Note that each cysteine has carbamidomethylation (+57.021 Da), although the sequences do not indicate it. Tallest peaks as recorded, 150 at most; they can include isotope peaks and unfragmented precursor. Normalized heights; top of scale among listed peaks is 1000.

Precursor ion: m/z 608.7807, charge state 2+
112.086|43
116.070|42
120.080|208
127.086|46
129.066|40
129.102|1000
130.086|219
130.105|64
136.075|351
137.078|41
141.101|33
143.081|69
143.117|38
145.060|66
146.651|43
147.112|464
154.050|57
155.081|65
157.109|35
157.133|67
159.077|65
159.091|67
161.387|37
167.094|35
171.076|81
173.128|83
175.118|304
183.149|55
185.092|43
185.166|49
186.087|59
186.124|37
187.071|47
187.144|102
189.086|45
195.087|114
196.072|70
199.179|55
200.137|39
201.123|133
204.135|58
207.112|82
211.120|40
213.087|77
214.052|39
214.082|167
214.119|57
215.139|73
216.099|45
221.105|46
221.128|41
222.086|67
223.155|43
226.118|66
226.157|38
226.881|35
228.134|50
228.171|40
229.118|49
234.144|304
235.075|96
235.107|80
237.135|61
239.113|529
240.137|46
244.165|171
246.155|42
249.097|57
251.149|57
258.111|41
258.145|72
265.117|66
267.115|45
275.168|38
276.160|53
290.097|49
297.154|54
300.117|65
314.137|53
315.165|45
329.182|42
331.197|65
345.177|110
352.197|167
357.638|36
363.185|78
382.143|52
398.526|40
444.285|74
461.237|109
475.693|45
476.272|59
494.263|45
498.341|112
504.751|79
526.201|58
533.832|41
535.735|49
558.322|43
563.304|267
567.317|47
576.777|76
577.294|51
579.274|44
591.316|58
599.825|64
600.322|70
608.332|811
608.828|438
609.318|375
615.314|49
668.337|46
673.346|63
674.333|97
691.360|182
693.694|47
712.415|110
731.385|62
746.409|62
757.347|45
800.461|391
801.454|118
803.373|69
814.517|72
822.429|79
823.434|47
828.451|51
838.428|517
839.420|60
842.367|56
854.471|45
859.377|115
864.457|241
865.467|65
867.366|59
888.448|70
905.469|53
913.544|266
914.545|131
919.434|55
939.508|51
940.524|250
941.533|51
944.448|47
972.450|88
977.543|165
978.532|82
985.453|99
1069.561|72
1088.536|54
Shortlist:
1) GSSM[Oxidation]FQSLESK (0.99)
Chemical formula: C50H81N13O20S
Error: +2.2 ppm
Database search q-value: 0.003
Fragment assignments:
- F immonium, 120.080
- y1-H2O, 129.102
- y1-NH3, 130.086
- y1-H2O iso1, 130.105
- b2, 145.060
- y1, 147.112
- b3-H2O, 214.082
- y2, 234.144
- internal QSL, 329.182
- y3-H2O, 345.177
- y3, 363.185
- internal SM[Oxidation]F, 382.143
- y4, 476.272
- b5, 526.201
- y5, 563.304
- p-CH4SO(2+), 576.777
- y6-H2O, 673.346
- y6-NH3, 674.333
- y6, 691.360
- y7, 838.428
- y8, 985.453

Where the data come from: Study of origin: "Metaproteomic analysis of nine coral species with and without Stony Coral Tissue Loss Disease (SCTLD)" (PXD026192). Sample details: organism: Meandrina meandrites; material: coral nubbin (tissue with skeleton). Proteins were digested with trypsin. MS used: Orbitrap Fusion Lumos.